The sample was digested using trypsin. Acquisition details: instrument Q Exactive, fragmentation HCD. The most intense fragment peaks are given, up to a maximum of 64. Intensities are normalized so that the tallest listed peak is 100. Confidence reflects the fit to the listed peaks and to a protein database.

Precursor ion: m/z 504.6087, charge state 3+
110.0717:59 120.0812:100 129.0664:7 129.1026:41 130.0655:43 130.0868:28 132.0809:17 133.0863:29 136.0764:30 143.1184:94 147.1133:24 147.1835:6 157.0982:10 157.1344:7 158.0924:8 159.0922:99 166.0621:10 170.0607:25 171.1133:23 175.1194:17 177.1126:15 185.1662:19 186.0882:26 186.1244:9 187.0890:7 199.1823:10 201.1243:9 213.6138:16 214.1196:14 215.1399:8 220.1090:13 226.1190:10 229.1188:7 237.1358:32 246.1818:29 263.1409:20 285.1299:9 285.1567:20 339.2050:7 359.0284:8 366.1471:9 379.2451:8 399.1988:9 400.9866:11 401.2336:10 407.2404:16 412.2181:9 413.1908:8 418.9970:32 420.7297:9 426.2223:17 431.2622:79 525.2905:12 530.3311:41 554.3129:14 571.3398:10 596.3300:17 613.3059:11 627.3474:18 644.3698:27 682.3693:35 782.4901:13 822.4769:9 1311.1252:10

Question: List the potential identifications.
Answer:
#1 GLVHFQWNVGQVK, probability 99%

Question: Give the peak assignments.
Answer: 110.0717 immonium H; 120.0812 immonium F; 129.1026 y1-H2O; 130.0868 y1-NH3; 143.1184 a2; 147.1133 y1; 157.0982 int. VG; 158.0924 int. GQ-CO; 159.0922 immonium W; 171.1133 b2; 186.0882 int. GQ; 186.1244 int. NV-CO; 214.1196 int. NV; 237.1358 int. VH; 246.1818 y2; 285.1567 int. VGQ; 379.2451 a4; 399.1988 int. NVGQ; 407.2404 b4; 431.2622 y4; 530.3311 y5; 554.3129 b5; 613.3059 y10-NH3^2; 627.3474 y6-NH3; 644.3698 y6; 682.3693 b6

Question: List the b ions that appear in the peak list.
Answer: b2, b4, b5 and b6.

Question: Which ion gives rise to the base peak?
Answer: m/z 120.0812 is assigned as immonium F, that is, the immonium ion of phenylalanine.

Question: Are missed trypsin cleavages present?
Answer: No site was missed.